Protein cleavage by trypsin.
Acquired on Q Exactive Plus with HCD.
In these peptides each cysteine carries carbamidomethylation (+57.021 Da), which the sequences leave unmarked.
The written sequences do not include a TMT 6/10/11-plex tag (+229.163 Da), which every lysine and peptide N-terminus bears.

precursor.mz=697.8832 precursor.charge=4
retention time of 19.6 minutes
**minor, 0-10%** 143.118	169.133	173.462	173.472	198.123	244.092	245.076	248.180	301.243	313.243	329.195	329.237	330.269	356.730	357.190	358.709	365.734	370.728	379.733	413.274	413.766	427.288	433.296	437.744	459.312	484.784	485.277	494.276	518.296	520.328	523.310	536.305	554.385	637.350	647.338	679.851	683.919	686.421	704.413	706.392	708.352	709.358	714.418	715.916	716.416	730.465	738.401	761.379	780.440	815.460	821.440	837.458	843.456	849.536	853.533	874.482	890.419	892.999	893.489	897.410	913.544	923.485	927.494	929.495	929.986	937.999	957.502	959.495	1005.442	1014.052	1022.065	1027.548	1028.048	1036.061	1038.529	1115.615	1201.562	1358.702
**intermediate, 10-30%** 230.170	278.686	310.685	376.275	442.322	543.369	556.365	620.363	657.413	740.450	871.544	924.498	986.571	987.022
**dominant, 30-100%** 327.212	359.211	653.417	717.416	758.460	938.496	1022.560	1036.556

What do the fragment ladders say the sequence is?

The precursor, m/z 697.8832 with charge state 4+, has neutral mass 2787.504 Da.

We read the y series from the C-terminus, starting from water plus a proton (19.018):
y1 376.275: +357.257 = K(+229.16)
y2 523.310: +147.035 = M(+15.99)
y3 620.363: +97.053 = P
y4 717.416: +97.053 = P
y6 913.544: +196.128 = tentatively P + V, order unknown
Beyond the last y ion, up to the whole peptide (MH+): 1874.97 = a gap, left open

For the b series, read from the N-terminus and start from a proton (1.007):
b1 329.237: +328.230 = V with the terminal +229.16
b2 442.322: +113.085 = L/I
b3 543.369: +101.047 = T
b4 657.413: +114.044 = N
b5 758.460: +101.047 = T
b6 871.544: +113.084 = L/I
b7 986.571: +115.027 = D
b8 1115.615: +129.044 = E
b10 1358.702: +243.087 = tentatively D + Q, or E + N, or G + W, order unknown

The complement of y 913.544 lies 517.27 from b 1358.702: tentatively C(+57.02) + K(+229.16), order unknown

That gives VLTNTLDE[gap 243.087][gap 517.27][gap 196.128]PPM(+15.99)K; these steps do not settle the rest. Each L may be isoleucine.

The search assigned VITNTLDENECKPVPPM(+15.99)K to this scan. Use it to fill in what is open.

243.087 Da is NE, whose residues add up to 243.086.
517.27 Da is C(+57.02)K(+229.16), whose residues add up to 517.289.
196.128 Da is PV, whose residues add up to 196.121.
Calculated mass 2787.512 Da; observed 2787.504 Da.

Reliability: firm, 99%
Explained peaks: {"359.211": "y4++", "717.416": "y4+", "653.417": "y4-CH4SO+", "1036.556": "b14++", "758.460": "b5+", "938.496": "b12++", "327.212": "y4-CH4SO++", "556.365": "y3-CH4SO+", "620.363": "y3+", "230.170": "tag ion", "310.685": "y3++", "657.413": "b4+", "986.571": "b7+", "376.275": "y1+", "871.544": "b6+", "442.322": "b2+", "278.686": "y3-CH4SO++", "740.450": "b5-H2O+", "987.022": "b13++", "543.369": "b3+", "927.494": "y12-CH4SO++", "929.986": "b12-NH3++", "329.237": "b1+", "1115.615": "b8+", "714.418": "internal-CKPV", "959.495": "y12++", "1028.048": "b14-NH3++", "518.296": "internal-CK", "523.310": "y2+", "459.312": "y2-CH4SO+", "913.544": "y6+", "716.416": "y8++ isotope", "554.385": "internal-KPV", "929.495": "b12-H2O++", "245.076": "internal-DE", "837.458": "y10++", "683.919": "y8-CH4SO++", "715.916": "y8++", "647.338": "internal-ECK", "780.440": "y9++", "301.243": "a1+", "1027.548": "b14-H2O++", "849.536": "y6-CH4SO+", "761.379": "internal-NECK", "730.465": "a5+", "853.533": "b6-H2O+", "244.092": "internal-EN", "1358.702": "b10+"}